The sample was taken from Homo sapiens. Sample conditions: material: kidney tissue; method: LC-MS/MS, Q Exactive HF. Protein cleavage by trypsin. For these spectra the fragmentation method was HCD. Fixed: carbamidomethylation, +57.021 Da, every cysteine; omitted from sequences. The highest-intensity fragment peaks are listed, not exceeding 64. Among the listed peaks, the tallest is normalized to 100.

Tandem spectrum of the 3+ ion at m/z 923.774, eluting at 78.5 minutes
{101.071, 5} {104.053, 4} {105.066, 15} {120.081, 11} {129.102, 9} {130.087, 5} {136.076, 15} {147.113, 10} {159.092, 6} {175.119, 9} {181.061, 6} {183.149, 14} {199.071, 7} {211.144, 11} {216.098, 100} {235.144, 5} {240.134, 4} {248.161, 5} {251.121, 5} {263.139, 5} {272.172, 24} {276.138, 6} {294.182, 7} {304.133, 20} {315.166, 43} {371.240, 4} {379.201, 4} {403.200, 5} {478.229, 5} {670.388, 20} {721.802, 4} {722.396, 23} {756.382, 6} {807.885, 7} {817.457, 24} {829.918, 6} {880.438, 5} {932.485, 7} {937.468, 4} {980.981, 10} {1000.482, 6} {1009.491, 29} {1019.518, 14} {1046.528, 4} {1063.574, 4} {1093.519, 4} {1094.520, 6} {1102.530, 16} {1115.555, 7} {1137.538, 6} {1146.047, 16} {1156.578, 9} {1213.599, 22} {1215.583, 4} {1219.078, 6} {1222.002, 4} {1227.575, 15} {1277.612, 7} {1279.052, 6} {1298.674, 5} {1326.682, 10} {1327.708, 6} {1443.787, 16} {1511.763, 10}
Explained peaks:
175.119 y1 +R
272.172 y2 +P
371.240 y3 +V
670.388 y6 +PTT
817.457 y7 +F
932.485 y8 +D
1019.518 y9 +S
1156.578 y10 +H
1213.599 y11 +G
1326.682 y12 +L
1511.763 y14 +GQ
756.382 y14++
829.918 y15++ +F
880.438 y16++ +T
937.468 y17++ +N
980.981 y18++ +S
1009.491 y19++ +G
1102.530 y20++ +W
1146.047 y21++ +S
1227.575 y22++ +Y
216.098 b2 +SQ
315.166 b3 +V
478.229 b4 +Y
1000.482 y19-H2O++
1093.519 y20-H2O++
1137.538 y21-NH3++
199.071 b2-NH3
235.144 int(VY-CO)
263.139 int(VY)
101.071 imm. Q
120.081 imm. F
136.076 imm. Y
159.092 imm. W
Best match: SQVYSWGSNTFGQLGHSDFPTTVPR as its M+1 isotope
Confidence: good, 90%
Calculated monoisotopic mass: 2767.2990 Da | Bond coverage: 20 of 24 | Organism: Homo sapiens | Precursor neutral mass: 2768.300 Da (M+1 peak) | Stretches of unproven order: S1-Q2, G12-Q13, P20-T22